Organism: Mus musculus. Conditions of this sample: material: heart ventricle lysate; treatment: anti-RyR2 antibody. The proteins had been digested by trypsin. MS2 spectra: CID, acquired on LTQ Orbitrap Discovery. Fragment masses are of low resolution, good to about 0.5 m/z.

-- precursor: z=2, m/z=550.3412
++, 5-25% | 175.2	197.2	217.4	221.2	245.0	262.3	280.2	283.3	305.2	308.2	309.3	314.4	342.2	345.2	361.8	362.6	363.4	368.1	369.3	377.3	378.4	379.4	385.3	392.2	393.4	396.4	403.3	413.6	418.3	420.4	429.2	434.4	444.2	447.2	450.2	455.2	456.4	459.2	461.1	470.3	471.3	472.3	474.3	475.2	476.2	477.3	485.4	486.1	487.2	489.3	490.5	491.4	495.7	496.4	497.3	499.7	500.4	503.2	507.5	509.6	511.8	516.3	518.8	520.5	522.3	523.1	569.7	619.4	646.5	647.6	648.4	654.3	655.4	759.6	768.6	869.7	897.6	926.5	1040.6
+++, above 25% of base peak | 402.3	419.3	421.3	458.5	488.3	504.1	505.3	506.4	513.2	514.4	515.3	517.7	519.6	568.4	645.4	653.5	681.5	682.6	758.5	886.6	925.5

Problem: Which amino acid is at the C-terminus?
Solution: R (arginine).

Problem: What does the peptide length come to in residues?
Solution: 8 amino acid residues.

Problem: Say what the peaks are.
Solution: {"175.2": "y1", "305.2": "y2-NH3", "342.2": "b2", "402.3": "y3-NH3", "403.3": "y3-NH3 isotope", "419.3": "y3", "420.4": "y3 isotope", "455.2": "b3", "568.4": "b4", "645.4": "y5", "681.5": "b5", "682.6": "b5 isotope", "758.5": "y6", "759.6": "y6 isotope", "886.6": "y7", "925.5": "b7", "926.5": "b7 isotope"}

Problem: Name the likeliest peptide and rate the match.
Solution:
#1 (cam)-RQILLPFR (confidence 85%)

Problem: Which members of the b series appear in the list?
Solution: b2, b3, b4, b5 and b7.